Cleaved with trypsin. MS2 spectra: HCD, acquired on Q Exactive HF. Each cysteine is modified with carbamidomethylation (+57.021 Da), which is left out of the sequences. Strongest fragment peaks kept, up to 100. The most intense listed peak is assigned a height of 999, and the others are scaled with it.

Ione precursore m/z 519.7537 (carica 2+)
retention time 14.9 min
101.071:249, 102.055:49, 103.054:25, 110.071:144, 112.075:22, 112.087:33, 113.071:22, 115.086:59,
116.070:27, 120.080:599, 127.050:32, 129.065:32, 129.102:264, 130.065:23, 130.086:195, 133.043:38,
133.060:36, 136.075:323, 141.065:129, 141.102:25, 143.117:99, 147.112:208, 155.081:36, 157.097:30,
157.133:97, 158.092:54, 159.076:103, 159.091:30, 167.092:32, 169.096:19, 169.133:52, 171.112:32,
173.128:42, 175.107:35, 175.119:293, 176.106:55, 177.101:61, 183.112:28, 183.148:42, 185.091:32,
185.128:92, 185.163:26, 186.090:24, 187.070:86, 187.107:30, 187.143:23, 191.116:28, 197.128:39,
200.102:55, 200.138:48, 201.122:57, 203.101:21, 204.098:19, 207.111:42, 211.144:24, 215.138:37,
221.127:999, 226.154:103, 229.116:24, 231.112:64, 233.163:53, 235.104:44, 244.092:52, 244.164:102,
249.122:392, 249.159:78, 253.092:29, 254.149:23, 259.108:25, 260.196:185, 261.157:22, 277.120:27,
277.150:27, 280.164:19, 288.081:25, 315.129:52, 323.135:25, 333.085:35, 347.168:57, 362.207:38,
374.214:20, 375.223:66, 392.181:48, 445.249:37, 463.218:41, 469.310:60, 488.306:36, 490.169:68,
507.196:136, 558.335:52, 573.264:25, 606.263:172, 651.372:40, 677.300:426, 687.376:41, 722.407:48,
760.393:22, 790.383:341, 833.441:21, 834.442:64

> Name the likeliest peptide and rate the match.
TFIAVCGDR (99%)

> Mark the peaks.
- 112.087: R-NH3 immonium
- 120.080: F immonium
- 133.043: C(cam) immonium
- 143.117: AV-CO internal
- 157.133: IA-CO internal
- 158.092: y1-NH3+
- 171.112: AV internal
- 175.119: y1+
- 185.128: IA internal
- 221.127: a2+
- 231.112: b2-H2O+
- 233.163: FI-CO internal
- 249.122: b2+
- 261.157: FI internal
- 333.085: CGD internal
- 347.168: y3+
- 362.207: b3+
- 490.169: y4-NH3+
- 507.196: y4+
- 606.263: y5+
- 677.300: y6+
- 790.383: y7+